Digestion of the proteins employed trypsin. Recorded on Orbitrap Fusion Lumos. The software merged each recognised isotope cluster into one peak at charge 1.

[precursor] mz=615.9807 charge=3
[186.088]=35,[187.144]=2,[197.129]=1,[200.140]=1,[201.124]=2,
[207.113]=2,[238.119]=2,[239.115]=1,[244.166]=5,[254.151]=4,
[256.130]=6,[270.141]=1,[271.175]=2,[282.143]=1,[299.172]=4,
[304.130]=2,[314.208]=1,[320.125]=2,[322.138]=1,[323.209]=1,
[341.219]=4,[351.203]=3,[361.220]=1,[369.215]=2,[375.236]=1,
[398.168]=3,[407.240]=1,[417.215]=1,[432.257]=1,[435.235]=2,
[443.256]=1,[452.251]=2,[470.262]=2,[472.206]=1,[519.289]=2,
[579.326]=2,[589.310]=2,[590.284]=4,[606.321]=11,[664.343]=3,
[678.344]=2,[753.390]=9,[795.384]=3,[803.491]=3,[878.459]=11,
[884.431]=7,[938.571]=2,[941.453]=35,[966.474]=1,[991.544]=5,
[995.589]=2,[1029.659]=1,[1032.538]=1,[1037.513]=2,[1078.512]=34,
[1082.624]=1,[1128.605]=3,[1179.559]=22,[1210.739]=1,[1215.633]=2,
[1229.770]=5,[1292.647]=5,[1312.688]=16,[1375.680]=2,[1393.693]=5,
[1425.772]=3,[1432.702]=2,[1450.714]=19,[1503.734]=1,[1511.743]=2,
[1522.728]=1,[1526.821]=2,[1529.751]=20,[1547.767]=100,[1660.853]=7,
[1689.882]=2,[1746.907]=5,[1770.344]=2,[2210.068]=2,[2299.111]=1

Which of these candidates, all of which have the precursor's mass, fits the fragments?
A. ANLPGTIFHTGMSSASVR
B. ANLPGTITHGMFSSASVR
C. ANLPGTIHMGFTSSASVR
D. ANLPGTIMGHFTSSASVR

B. Matched b and y ions stand at 13 for A, 17 for B, 13 for C and 13 for D.

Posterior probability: 0.99
Interpreted peaks: 186.088 is b2 | 238.119 is int PGT-H2O | 239.115 is int TH | 256.130 is int PGT | 271.175 is a3 | 282.143 is b3-NH3 | 299.172 is b3 | 304.130 is int FSS-H2O | 322.138 is int FSS | 361.220 is y3 | 369.215 is int LPGT | 432.257 is y4 | 435.235 is b5-H2O | 470.262 is int PGTIT | 519.289 is y5 | 590.284 is y11++ | 606.321 is y6 | 753.390 is y7 | 884.431 is y8 | 941.453 is y9 | 1078.512 is y10 | 1179.559 is y11 | 1292.647 is y12 | 1375.680 is y13-H2O | 1393.693 is y13 | 1432.702 is y14-H2O | 1450.714 is y14 | 1529.751 is y15-H2O | 1547.767 is y15 | 1660.853 is y16